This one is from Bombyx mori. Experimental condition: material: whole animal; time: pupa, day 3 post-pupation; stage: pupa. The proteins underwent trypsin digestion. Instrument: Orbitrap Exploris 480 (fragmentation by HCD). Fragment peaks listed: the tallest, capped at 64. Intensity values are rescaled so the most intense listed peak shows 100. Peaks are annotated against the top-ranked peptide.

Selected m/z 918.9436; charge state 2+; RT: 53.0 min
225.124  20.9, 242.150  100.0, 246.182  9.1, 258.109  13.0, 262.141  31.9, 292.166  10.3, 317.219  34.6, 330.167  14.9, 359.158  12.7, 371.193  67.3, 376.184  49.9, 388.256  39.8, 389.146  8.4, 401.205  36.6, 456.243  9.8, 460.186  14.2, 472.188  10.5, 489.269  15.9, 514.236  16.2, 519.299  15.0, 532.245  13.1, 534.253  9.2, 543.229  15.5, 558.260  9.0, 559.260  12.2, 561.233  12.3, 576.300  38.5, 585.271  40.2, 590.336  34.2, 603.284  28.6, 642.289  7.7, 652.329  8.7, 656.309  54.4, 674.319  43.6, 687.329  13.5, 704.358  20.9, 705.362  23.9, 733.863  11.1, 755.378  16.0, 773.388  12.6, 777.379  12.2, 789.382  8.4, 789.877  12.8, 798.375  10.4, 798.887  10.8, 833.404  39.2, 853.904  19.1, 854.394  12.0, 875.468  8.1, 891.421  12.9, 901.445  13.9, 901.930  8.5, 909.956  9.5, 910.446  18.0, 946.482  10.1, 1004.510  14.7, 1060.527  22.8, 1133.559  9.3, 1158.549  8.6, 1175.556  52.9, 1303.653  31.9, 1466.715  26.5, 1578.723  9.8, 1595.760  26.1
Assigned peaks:
262.141: y2 +DK
376.184: y3 +N
489.269: y4 +L
576.300: y5 +S
704.358: y6 +Q
833.404: y7 +E
946.482: y8 +I
1060.527: y9 +N
1175.556: y10 +D
242.150: b2 +LQ
371.193: b3 +E
534.253: b4 +Y
359.158: y3-NH3
687.329: y6-NH3
225.124: b2-NH3
Hits: {"LQEYQDNIEQSLNDK": "90%"}
PTMs: none
Calculated mass: 1835.8537 Da
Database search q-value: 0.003
Order not fixed by the main ion series: L1-Q2, D14-K15